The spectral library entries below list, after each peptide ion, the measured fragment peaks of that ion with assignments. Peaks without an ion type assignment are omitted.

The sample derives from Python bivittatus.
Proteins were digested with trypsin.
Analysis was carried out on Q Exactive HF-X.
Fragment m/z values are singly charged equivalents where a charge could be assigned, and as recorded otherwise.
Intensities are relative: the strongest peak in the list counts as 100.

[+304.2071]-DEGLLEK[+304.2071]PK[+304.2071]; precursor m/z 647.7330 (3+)
(305.214 14%) (intact tag)
(420.241 13%) (b1)
(451.320 10%) (y1)
(530.362 5%) (y2-18)
(548.373 55%) (y2)
(549.284 6%) (b2)
(606.305 7%) (b3)
(691.394 5%) (a4)
(719.389 14%) (b4)
(832.474 11%) (b5)
(961.516 15%) (b6)
(980.674 9%) (y3)
(1109.716 7%) (y4)
(1222.801 6%) (y5)
(1365.824 10%) (a7)
(1392.906 5%) (y7)
(1393.818 22%) (b7)
(1521.950 7%) (y8)
(1941.182 100%) (precursor)
Reliability: high

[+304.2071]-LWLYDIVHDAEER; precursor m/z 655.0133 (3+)
(110.072 35%) (imm. H)
(136.076 42%) (imm. Y)
(159.092 9%) (imm. W)
(175.119 18%) (y1)
(253.093 9%) (int HD)
(279.098 12%) (int YD)
(304.162 25%) (y2)
(305.214 5%) (intact tag)
(390.304 7%) (a1)
(392.182 7%) (int LYD)
(418.299 41%) (b1)
(453.173 5%) (int HDAE)
(504.241 39%) (y4)
(576.383 5%) (a2)
(604.378 58%) (b2)
(619.268 41%) (y5)
(689.467 4%) (a3)
(717.462 57%) (b3)
(739.300 4%) (y6-17)
(756.327 100%) (y6)
(855.396 42%) (y7)
(880.525 7%) (b4)
(968.479 7%) (y8)
(995.552 33%) (b5)
(1083.506 21%) (y9)
(1108.636 14%) (b6)
(1207.705 7%) (b7)
(1246.571 20%) (y10)
(1359.656 8%) (y11)
Reliability: high

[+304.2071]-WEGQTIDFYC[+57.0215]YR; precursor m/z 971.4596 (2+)
(120.081 8%) (imm. F)
(136.076 13%) (imm. Y)
(175.119 16%) (y1)
(305.214 16%) (intact tag)
(338.182 6%) (y2)
(463.299 14%) (a1)
(481.186 8%) (y3-17)
(491.293 19%) (b1)
(620.336 14%) (b2)
(661.275 6%) (y4)
(805.416 11%) (b4)
(808.344 100%) (y5)
(906.462 9%) (b5)
(1019.547 5%) (b6)
(1134.574 24%) (b7)
(1137.502 9%) (y8)
(1281.645 6%) (b8)
Reliability: high

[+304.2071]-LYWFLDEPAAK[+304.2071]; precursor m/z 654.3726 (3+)
(120.081 66%) (imm. F)
(141.102 22%) (int PA-28)
(159.092 15%) (imm. W)
(169.097 22%) (int PA)
(229.118 8%) (int LD)
(233.165 7%) (int FL-28)
(240.134 5%) (int PAA)
(245.077 11%) (int DE)
(261.160 5%) (int FL)
(305.214 11%) (intact tag)
(376.187 11%) (int FLD)
(390.304 9%) (a1)
(418.298 35%) (b1)
(451.320 51%) (y1)
(522.357 64%) (y2)
(553.367 4%) (a2)
(581.362 58%) (b2)
(593.394 44%) (y3)
(690.447 100%) (y4)
(739.446 18%) (a3)
(767.441 85%) (b3)
(801.479 5%) (y5-18)
(886.515 11%) (a4)
(914.510 60%) (b4)
(934.517 6%) (y6)
(1027.593 8%) (b5)
(1142.620 22%) (b6)
(1271.665 9%) (b7)
Reliability: high

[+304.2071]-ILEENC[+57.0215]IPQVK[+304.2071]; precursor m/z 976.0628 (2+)
(226.118 4%) (int PQ)
(305.214 11%) (intact tag)
(390.303 11%) (a1)
(418.298 25%) (b1)
(451.320 39%) (y1)
(531.384 14%) (b2)
(550.388 11%) (y2)
(660.425 14%) (b3)
(678.448 4%) (y3)
(775.500 100%) (y4)
(789.469 10%) (b4)
(888.578 3%) (y5)
(903.509 9%) (b5)
(967.060 4%) (precursor-18(2+))
(967.548 6%) (precursor-17(2+))
(1035.543 7%) (a6)
(1045.525 4%) (b6-18)
(1063.542 40%) (b6)
(1148.629 8%) (a7)
(1158.613 5%) (b7-18)
(1162.656 3%) (y7)
(1176.623 28%) (b7)
(1401.736 4%) (b9)
(1420.745 4%) (y9)
(1951.115 53%) (precursor)
Reliability: high

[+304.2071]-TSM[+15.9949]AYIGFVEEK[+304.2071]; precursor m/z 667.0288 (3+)
(120.081 45%) (imm. F)
(136.076 80%) (imm. Y)
(177.102 7%) (int GF-28)
(201.123 5%) (int VE-28)
(205.097 7%) (int GF)
(229.118 6%) (int VE)
(304.165 3%) (int GFV)
(305.214 6%) (intact tag)
(406.262 6%) (b1)
(451.320 39%) (y1)
(475.283 6%) (b2-18)
(493.294 5%) (b2)
(562.352 8%) (y2-18)
(576.331 4%) (b3-64)
(580.363 32%) (y2)
(622.318 24%) (b3-18)
(640.329 36%) (b3)
(647.368 12%) (b4-64)
(683.371 7%) (a4)
(691.394 11%) (y3-18)
(709.405 42%) (y3)
(711.366 100%) (b4)
(808.474 14%) (y4)
(810.432 15%) (b5-64)
(846.434 15%) (a5)
(874.430 58%) (b5)
(923.515 4%) (b6-64)
(955.542 4%) (y5)
(980.537 10%) (b7-64)
(987.514 11%) (b6)
(1012.563 12%) (y6)
(1016.540 3%) (a7)
(1044.535 33%) (b7)
(1191.605 5%) (b8)
Reliability: high